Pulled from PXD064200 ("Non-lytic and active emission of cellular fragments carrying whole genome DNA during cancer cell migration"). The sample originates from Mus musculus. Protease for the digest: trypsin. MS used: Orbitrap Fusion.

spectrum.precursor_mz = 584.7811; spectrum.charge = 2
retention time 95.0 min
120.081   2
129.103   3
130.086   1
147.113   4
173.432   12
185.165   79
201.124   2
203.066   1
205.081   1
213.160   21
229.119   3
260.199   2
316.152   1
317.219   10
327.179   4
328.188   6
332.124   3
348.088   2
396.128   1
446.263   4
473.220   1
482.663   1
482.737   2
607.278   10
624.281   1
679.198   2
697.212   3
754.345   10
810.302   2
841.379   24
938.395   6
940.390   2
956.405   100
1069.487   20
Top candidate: VLDSFC[Carboxymethyl]EGLK
Confidence in the match: 99%
Calculated mass: 1167.5482 Da
Mass error: -0.5 ppm
Intensity explained: 90%
Bonds covered: 9 of 9
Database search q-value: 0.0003
Order taken from the database: none
Interpreted peaks:
mz,ion
120.081,imm(F)
129.103,y1-H2O
130.086,y1-NH3
147.113,y1
185.165,a2
201.124,int(LD-CO)
203.066,int(DS)
213.160,b2
229.119,int(LD)
260.199,y2
316.152,int(LDS)
317.219,y3
328.188,b3
348.088,int(C[Carboxymethyl]EG)
446.263,y4
607.278,y5
754.345,y6
841.379,y7
938.395,y8-H2O
956.405,y8
1069.487,y9